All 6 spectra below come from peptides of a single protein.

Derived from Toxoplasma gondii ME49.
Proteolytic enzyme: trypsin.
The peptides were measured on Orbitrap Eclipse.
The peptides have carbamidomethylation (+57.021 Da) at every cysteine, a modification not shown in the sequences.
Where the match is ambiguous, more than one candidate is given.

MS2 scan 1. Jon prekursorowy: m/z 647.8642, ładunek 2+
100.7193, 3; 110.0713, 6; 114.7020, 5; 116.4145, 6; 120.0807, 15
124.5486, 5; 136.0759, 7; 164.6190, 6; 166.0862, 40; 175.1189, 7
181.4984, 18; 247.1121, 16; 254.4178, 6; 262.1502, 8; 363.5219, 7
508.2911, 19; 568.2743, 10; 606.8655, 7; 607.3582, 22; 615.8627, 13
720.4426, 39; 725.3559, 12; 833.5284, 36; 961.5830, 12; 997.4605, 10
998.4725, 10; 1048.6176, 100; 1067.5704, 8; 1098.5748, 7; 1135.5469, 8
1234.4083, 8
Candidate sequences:
  VM(ox)SQLLVFVSR - very strong, 99%
Fragment assignments:
* 120.0807 = imm(F)
* 175.1189 = y1
* 247.1121 = b2
* 262.1502 = y2
* 508.2911 = y4
* 607.3582 = y5
* 615.8627 = parent-CH4SO^2+
* 720.4426 = y6
* 833.5284 = y7
* 961.5830 = y8
* 1048.6176 = y9

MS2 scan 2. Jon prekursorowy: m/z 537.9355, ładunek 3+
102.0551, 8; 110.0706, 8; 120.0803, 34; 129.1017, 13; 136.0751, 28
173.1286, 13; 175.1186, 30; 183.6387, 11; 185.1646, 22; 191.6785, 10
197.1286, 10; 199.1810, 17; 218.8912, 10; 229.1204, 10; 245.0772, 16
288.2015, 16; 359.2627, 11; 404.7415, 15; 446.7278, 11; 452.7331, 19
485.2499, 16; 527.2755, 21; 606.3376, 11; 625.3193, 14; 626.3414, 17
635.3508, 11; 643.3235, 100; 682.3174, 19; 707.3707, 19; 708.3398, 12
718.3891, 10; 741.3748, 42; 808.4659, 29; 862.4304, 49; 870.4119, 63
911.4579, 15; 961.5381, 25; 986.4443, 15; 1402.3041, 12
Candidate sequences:
  RWPSVDEVGTFYR - very strong, 99%
Fragment assignments:
* 102.0551 = imm(E)
* 120.0803 = imm(F)
* 136.0751 = imm(Y)
* 175.1186 = y1
* 229.1204 = internal EV
* 245.0772 = internal DE
* 485.2499 = y3
* 527.2755 = b4
* 625.3193 = y5-H2O
* 626.3414 = b5
* 643.3235 = y5
* 741.3748 = b6
* 870.4119 = b7
* 986.4443 = y8

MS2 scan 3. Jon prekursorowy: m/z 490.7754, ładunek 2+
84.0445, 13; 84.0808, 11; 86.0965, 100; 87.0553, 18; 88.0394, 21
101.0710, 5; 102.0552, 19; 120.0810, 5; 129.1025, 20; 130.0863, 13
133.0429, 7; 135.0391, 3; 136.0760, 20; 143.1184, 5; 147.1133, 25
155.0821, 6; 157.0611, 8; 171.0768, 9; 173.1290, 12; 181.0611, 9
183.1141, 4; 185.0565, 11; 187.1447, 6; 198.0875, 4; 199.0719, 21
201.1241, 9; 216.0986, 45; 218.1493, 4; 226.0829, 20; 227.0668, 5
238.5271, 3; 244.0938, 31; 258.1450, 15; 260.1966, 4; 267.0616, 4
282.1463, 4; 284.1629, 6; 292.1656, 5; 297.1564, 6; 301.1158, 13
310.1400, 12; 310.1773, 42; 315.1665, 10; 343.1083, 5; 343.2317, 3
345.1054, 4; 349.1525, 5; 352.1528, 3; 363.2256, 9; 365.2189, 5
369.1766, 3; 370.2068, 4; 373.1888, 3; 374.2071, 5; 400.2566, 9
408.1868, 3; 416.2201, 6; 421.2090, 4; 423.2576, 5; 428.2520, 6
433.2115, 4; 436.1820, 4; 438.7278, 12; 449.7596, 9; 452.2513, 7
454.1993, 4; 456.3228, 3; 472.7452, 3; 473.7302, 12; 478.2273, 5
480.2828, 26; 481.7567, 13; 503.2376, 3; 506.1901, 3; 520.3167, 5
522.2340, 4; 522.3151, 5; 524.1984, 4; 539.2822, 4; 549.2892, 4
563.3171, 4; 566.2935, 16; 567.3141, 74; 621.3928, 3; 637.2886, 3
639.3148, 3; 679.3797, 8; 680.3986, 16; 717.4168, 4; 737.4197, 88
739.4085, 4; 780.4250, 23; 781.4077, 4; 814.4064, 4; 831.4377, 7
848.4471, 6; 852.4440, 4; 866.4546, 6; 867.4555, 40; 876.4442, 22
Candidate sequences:
  ISTINSFAK - very strong, 99%
Fragment assignments:
* 84.0808 = imm(K-NH3)
* 86.0965 = imm(L/I)
* 87.0553 = imm(N)
* 120.0810 = imm(F)
* 129.1025 = y1-H2O
* 130.0863 = y1-NH3
* 147.1133 = y1
* 173.1290 = a2
* 183.1141 = b2-H2O
* 201.1241 = b2
* 218.1493 = y2
* 284.1629 = b3-H2O
* 297.1564 = internal INS-H2O
* 315.1665 = internal INS
* 349.1525 = internal NSF
* 365.2189 = y3
* 452.2513 = y4
* 566.2935 = y5
* 679.3797 = y6
* 780.4250 = y7
* 867.4555 = y8
Probably co-isolated: NEGISGLYK (2+, m/z 490.76): b2 244.0938, b3 301.1158, y2 310.1773, y3 423.2576, y4 480.2828, y5 567.3141, y6 680.3986, y7 737.4197

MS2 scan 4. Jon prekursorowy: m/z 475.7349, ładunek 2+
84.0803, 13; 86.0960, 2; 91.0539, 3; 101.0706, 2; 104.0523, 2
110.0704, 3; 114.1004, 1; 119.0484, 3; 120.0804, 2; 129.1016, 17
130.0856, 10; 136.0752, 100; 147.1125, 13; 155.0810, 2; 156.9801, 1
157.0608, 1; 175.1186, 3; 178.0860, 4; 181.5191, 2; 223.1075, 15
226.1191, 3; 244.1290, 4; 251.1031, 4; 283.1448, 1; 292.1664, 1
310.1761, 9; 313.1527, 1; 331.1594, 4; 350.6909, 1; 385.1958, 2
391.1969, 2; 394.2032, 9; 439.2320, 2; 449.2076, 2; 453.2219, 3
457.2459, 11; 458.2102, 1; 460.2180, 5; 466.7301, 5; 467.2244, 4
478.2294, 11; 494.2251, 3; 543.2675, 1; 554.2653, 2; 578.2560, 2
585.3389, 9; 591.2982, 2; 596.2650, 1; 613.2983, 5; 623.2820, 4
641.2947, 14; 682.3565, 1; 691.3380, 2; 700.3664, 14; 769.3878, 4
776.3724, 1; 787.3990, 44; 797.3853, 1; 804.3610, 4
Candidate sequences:
  YSDKFYK - very strong, 99%
Fragment assignments:
* 84.0803 = imm(K-NH3)
* 120.0804 = imm(F)
* 129.1016 = y1-H2O
* 130.0856 = y1-NH3
* 136.0752 = imm(Y)
* 147.1125 = y1
* 223.1075 = a2
* 244.1290 = internal DK
* 251.1031 = b2
* 292.1664 = y2-H2O
* 310.1761 = y2
* 313.1527 = internal SDK-H2O
* 331.1594 = internal SDK
* 350.6909 = y5^2+
* 385.1958 = y6-H2O^2+
* 391.1969 = internal DKF
* 394.2032 = y6^2+
* 439.2320 = y3-H2O
* 457.2459 = y3
* 466.7301 = parent-H2O^2+
* 467.2244 = parent-NH3^2+
* 478.2294 = internal SDKF
* 494.2251 = b4
* 554.2653 = internal DKFY
* 585.3389 = y4
* 613.2983 = a5
* 623.2820 = b5-H2O
* 641.2947 = b5
* 682.3565 = y5-H2O
* 700.3664 = y5
* 769.3878 = y6-H2O
* 787.3990 = y6
* 804.3610 = b6

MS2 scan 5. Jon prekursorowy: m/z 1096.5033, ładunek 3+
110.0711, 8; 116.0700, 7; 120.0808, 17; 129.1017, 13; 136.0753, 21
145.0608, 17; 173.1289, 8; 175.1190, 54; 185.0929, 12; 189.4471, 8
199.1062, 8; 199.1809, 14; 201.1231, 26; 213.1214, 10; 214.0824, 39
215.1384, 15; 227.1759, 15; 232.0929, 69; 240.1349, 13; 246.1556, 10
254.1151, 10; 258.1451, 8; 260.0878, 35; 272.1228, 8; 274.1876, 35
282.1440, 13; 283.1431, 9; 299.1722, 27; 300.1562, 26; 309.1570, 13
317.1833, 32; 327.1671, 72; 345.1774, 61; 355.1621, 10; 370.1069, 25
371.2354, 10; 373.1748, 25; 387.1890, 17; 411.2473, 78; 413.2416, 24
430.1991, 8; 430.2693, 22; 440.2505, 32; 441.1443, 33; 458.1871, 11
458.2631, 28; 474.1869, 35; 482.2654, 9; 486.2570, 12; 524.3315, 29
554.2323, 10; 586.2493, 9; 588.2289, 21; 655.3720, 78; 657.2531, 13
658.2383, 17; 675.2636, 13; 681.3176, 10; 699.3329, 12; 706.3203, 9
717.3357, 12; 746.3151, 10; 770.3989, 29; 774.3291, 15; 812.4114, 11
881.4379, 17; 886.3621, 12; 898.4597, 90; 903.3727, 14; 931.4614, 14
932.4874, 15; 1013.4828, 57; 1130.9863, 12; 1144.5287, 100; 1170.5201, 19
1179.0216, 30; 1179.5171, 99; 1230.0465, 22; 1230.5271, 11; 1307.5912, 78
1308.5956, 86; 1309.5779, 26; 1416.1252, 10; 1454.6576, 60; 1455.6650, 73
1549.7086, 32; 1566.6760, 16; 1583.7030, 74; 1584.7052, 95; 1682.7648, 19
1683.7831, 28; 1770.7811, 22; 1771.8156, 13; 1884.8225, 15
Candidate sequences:
  SGSLLSGDLTPSSSDNSVEFYMDQDMIHVR - very strong, 99%
Fragment assignments:
* 110.0711 = imm(H)
* 120.0808 = imm(F)
* 136.0753 = imm(Y)
* 145.0608 = b2
* 173.1289 = internal SL-CO
* 175.1190 = y1
* 185.0929 = internal PS
* 199.1062 = internal TP
* 199.1809 = internal LL-CO
* 201.1231 = internal SL
* 214.0824 = b3-H2O
* 215.1384 = internal LT
* 227.1759 = internal LL
* 232.0929 = b3
* 240.1349 = internal GSL-H2O
* 254.1151 = internal PSS-H2O
* 258.1451 = internal GSL
* 260.0878 = internal SGD
* 272.1228 = internal PSS
* 274.1876 = y2
* 317.1833 = a4
* 327.1671 = b4-H2O
* 345.1774 = b4
* 373.1748 = internal LSGD
* 387.1890 = internal GDLT
* 411.2473 = y3
* 430.2693 = a5
* 440.2505 = b5-H2O
* 458.2631 = b5
* 474.1869 = internal PSSSD
* 524.3315 = y4
* 588.2289 = internal PSSSDN
* 655.3720 = y5
* 699.3329 = b8-H2O
* 717.3357 = b8
* 770.3989 = y6
* 812.4114 = b9-H2O
* 881.4379 = y7-NH3
* 898.4597 = y7
* 1013.4828 = y8
* 1144.5287 = y9
* 1179.0216 = y20^2+
* 1307.5912 = y10
* 1308.5956 = y10 iso1
* 1454.6576 = y11
* 1455.6650 = y11 iso1
* 1566.6760 = y12-NH3
* 1583.7030 = y12
* 1584.7052 = y12 iso1
* 1682.7648 = y13

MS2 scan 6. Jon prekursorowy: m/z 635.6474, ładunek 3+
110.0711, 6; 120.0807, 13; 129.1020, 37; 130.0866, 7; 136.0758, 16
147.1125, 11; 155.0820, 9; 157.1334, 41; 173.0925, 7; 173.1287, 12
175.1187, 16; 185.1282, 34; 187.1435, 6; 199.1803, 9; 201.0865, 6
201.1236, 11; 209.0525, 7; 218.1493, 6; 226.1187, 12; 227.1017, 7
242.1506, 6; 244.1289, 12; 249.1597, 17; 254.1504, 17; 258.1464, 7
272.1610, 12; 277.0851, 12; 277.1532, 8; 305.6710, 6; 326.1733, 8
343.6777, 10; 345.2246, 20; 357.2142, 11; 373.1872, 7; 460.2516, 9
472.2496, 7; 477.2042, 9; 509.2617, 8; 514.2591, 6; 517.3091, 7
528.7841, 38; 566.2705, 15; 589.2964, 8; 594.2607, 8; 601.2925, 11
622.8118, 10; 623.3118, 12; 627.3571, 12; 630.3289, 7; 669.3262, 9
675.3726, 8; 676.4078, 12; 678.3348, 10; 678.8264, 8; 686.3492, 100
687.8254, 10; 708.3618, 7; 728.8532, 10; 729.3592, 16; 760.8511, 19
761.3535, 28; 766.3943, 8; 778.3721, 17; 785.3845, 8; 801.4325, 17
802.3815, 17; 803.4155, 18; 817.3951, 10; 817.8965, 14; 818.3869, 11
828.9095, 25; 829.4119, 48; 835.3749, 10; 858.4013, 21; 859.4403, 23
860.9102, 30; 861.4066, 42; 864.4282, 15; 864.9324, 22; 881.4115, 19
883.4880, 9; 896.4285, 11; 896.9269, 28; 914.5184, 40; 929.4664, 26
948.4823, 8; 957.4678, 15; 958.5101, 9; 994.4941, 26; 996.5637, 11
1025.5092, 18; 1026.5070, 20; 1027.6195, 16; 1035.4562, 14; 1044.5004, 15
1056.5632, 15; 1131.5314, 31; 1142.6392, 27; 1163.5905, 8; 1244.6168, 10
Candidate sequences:
  LASLM(ox)ELSDKDPEDAVR - very strong, 99%
Fragment assignments:
* 157.1334 = a2
* 175.1187 = y1
* 185.1282 = b2
* 254.1504 = b3-H2O
* 272.1610 = b3
* 343.6777 = y6^2+
* 345.2246 = y3
* 460.2516 = y4
* 477.2042 = internal SLM(ox)E
* 566.2705 = y10^2+
* 589.2964 = y5
* 601.2925 = b11-H2O^2+
* 622.8118 = y11^2+
* 623.3118 = y11^2+ iso1
* 669.3262 = y6-NH3
* 678.3348 = y12-H2O^2+
* 678.8264 = y12-NH3^2+
* 686.3492 = y6
* 728.8532 = y13-CH4SO^2+
* 729.3592 = y13-CH4SO^2+ iso1
* 760.8511 = y13^2+
* 761.3535 = y13^2+ iso1
* 817.3951 = y14^2+
* 817.8965 = y14^2+ iso1
* 828.9095 = y15-CH4SO^2+
* 829.4119 = y15-CH4SO^2+ iso1
* 860.9102 = y15^2+
* 861.4066 = y15^2+ iso1
* 864.4282 = y16-CH4SO^2+
* 864.9324 = y16-CH4SO^2+ iso1
* 896.4285 = y16^2+
* 929.4664 = y8
* 1044.5004 = y9
* 1131.5314 = y10
* 1244.6168 = y11

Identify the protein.
Eukaryotic translation initiation factor 3 subunit L (TGME49_273460, A0A125YVE4).

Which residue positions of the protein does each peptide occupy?
RWPSVDEVGTFYR (113-125), VMSQLLVFVSR (351-361), YSDKFYK (410-416), ISTINSFAK (478-486), LASLMELSDKDPEDAVR (496-512), SGSLLSGDLTPSSSDNSVEFYMDQDMIHVR (529-558).

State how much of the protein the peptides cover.
The sequence coverage is 87 of 639 residues, equal to 14%.